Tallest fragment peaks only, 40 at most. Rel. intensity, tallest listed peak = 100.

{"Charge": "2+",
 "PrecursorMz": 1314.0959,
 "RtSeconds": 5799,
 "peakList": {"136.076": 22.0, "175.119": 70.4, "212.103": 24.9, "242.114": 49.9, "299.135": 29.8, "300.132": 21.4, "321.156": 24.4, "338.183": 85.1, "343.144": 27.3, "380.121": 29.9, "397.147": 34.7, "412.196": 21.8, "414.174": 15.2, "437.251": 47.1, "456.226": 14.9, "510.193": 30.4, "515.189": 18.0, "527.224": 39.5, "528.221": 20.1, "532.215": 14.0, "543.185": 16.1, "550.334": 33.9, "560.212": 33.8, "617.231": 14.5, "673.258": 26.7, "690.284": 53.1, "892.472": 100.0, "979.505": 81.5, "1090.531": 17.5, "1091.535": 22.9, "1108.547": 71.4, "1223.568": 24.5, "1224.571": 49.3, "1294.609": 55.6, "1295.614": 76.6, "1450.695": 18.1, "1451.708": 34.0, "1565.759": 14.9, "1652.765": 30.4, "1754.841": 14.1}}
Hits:
1) [Acetyl]-AQGNNYGQTSNGVADESPNMLVYR (confident, 99%)
Modified residues: acetylation on the N-terminus
Precursor mass error: +2.1 ppm
Matched intensity: 76%
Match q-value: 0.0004
Species: Mus musculus
Residues whose order the peaks leave open: A1-Q2, G7-N11, G12-V13, P18-M20
Fragment annotation:
136.08 → imm Y
175.12 → y1
212.10 → PN internal
242.11 → b2
299.14 → b3
300.13 → QGN internal
321.16 → y2-NH3
338.18 → y2
343.14 → PNM internal
414.17 → QGNN internal
437.25 → y3
456.23 → PNML internal
510.19 → b5-NH3
527.22 → b5
550.33 → y4
673.26 → b6-NH3
690.28 → b6
892.47 → y7
979.51 → y8
1090.53 → y9-H2O
1091.54 → y9-H2O 13C
1108.55 → y9
1223.57 → y10
1294.61 → y11
1295.61 → y11 13C
1450.70 → y13

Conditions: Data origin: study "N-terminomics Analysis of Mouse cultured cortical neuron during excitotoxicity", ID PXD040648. Organism: Mus musculus. Peptides were produced with trypsin as the protease. Mass spectrometer LTQ Orbitrap, fragmentation HCD.